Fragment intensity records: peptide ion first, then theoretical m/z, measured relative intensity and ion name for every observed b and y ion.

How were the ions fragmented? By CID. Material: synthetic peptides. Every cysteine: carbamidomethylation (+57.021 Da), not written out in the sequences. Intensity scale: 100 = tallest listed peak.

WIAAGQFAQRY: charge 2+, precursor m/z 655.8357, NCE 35
[
300.171;20 (b2)
338.182;9 (y2)
371.208;13 (b3)
442.245;8 (b4)
466.241;11 (y3)
499.266;4 (b5)
506.254;9 (y9²⁺)
537.278;17 (y4)
562.796;2 (y10²⁺)
565.299;45 (b10²⁺)
627.325;16 (b6)
684.346;19 (y5)
774.393;6 (b7)
812.405;12 (y6)
845.430;5 (b8)
869.426;38 (y7)
940.464;34 (y8)
973.489;8 (b9)
1011.501;100 (y9)
1124.585;2 (y10)
1129.590;2 (b10)
]

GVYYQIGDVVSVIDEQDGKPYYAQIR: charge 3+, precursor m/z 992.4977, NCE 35
[
320.160;2 (b3)
455.743;2 (y7²⁺)
483.224;2 (b4)
605.814;2 (y10²⁺)
611.282;3 (b5)
650.362;1 (y5)
724.366;10 (b6)
734.365;4 (y12²⁺)
781.388;3 (b7)
791.878;4 (y13²⁺)
813.425;2 (y6)
848.420;9 (y14²⁺)
896.415;9 (b8)
897.955;7 (y15²⁺)
910.478;9 (y7)
941.471;27 (y16²⁺)
1033.507;2 (b19²⁺)
1038.573;1 (y8)
1040.539;9 (y18²⁺)
1082.034;2 (b20²⁺)
1094.552;10 (b10)
1095.595;10 (y9)
1098.053;16 (y19²⁺)
1126.563;100 (y20²⁺)
1163.566;2 (b21²⁺)
1181.584;3 (b11)
1183.105;54 (y21²⁺)
1210.621;2 (y10)
1245.097;2 (b22²⁺)
1247.135;24 (y22²⁺)
1280.652;3 (b12)
1328.666;17 (y23²⁺)
1338.680;2 (y11)
1344.645;1 (b24²⁺)
1393.736;2 (b13)
1401.187;2 (b25²⁺)
1410.198;6 (y24²⁺)
]

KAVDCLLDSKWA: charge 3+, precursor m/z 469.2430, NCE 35
[
276.134;3 (y2)
287.636;2 (b5²⁺)
299.208;10 (b3)
303.648;8 (y5²⁺)
344.178;26 (b6²⁺)
360.190;25 (y6²⁺)
400.720;45 (b7²⁺)
404.229;4 (y3)
414.235;2 (b4)
416.732;2 (y7²⁺)
458.234;17 (b8²⁺)
491.261;15 (y4)
501.750;5 (b9²⁺)
554.261;2 (y9²⁺)
565.797;8 (b10²⁺)
574.265;20 (b5)
606.288;100 (y5)
639.313;1 (y11²⁺)
658.837;21 (b11²⁺)
687.349;60 (b6)
719.372;26 (y6)
800.433;5 (b7)
]

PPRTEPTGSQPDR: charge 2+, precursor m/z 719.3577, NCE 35
[
351.214;5 (b3)
387.199;13 (y3)
452.262;3 (b4)
526.262;3 (b10²⁺)
581.304;44 (b5)
622.305;90 (y11²⁺)
632.302;8 (b12²⁺)
659.311;5 (y6)
670.831;26 (y12²⁺)
836.426;3 (b8)
857.411;90 (y8)
923.458;3 (b9)
986.454;8 (y9)
1051.517;28 (b10)
1087.501;28 (y10)
1263.596;100 (b12)
]

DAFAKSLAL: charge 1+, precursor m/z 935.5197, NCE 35
[
316.223;1 (y3)
334.140;11 (b3)
405.177;21 (b4)
531.350;10 (y5)
533.272;13 (b5)
602.387;14 (y6)
620.304;21 (b6)
733.388;54 (b7)
749.456;6 (y7)
804.425;100 (b8)
820.493;14 (y8)
]